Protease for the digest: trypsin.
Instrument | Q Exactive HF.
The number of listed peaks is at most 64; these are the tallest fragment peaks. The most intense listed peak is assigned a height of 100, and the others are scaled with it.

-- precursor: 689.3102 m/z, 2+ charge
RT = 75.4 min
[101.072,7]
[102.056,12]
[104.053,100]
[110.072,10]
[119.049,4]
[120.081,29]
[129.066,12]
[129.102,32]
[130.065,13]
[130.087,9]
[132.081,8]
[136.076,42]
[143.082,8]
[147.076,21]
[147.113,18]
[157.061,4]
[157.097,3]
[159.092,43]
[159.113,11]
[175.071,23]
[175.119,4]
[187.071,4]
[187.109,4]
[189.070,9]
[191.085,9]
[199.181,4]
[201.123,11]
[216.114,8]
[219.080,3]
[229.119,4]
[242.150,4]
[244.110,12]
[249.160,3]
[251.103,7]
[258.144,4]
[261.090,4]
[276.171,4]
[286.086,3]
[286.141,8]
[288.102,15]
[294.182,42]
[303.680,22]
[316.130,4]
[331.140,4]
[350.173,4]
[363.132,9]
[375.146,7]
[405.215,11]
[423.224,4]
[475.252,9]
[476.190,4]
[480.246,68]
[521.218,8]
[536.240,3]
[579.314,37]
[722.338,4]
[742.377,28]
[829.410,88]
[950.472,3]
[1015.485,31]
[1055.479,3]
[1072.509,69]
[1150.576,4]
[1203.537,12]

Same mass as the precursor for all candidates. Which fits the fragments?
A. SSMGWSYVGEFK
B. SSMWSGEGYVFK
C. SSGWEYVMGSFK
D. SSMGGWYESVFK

Option A, SSMGWSYVGEFK. Matched b and y ions: 12 for A, 6 for B, 4 for C and 7 for D.

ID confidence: 99%
Fragment matches: y1 +K = 147.113; y2 +F = 294.182; y3 +E = 423.224; y4 +G = 480.246; y5 +V = 579.314; y6 +Y = 742.377; y7 +S = 829.410; y8 +W = 1015.485; y9 +G = 1072.509; y10 +M = 1203.537; b2 +SS = 175.071; b4 +MG = 363.132; y1-H2O = 129.102; y1-NH3 = 130.087; y2-H2O = 276.171; y3-H2O = 405.215; y9-NH3 = 1055.479; b2-H2O = 157.061; b3-H2O = 288.102; a2 = 147.076; int. VG = 157.097; int. GE = 187.071; int. MG = 189.070; int. SM-CO = 191.085; int. GW-CO = 216.114; int. SM = 219.080; int. GW = 244.110; int. SY = 251.103; int. VGE = 286.141; int. GWS = 331.140; int. SYV = 350.173; int. MGW = 375.146; imm. E = 102.056; imm. M = 104.053; imm. F = 120.081; imm. Y = 136.076; imm. W = 159.092